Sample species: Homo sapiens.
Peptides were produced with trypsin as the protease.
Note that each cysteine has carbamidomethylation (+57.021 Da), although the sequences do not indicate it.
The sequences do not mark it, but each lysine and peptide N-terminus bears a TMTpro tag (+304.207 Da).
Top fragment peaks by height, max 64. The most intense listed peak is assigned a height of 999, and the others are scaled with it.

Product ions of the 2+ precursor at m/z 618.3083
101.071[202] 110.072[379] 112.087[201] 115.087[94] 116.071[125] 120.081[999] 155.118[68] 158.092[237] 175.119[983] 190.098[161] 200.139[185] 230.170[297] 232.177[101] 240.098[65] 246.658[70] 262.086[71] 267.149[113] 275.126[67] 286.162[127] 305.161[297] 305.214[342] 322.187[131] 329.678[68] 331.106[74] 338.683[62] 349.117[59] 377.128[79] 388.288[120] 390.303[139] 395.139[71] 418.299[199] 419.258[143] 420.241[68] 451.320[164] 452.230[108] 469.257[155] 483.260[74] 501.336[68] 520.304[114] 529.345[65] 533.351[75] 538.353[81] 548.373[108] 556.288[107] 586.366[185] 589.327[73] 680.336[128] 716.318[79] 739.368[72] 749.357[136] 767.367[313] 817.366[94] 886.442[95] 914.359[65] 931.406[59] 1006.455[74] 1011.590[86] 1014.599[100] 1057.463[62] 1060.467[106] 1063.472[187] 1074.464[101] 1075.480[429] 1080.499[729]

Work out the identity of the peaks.
112.087 imm R-NH3
120.081 imm F
158.092 y1-NH3
175.119 y1
305.161 y2-NH3
305.214 whole tag
322.187 y2
331.106 int(TCS-H2O)
349.117 int(TCS)
377.128 int(CSF-H2O)
395.139 int(CSF)
419.258 b1
452.230 y3-NH3
469.257 y3
520.304 b2
556.288 y4
680.336 b3
716.318 y5
739.368 a4
749.357 b4-H2O
767.367 b4
817.366 y6

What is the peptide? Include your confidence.
1. NTCSFFR (0.90)

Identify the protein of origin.
AarF domain-containing protein kinase 1 (ADCK1, Q86TW2), residues 479 to 485.

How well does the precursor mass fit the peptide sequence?
With a calculated m/z of 618.3117, the error comes to -5.6 ppm.

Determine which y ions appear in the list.
y1, y2, y3, y4, y5 and y6.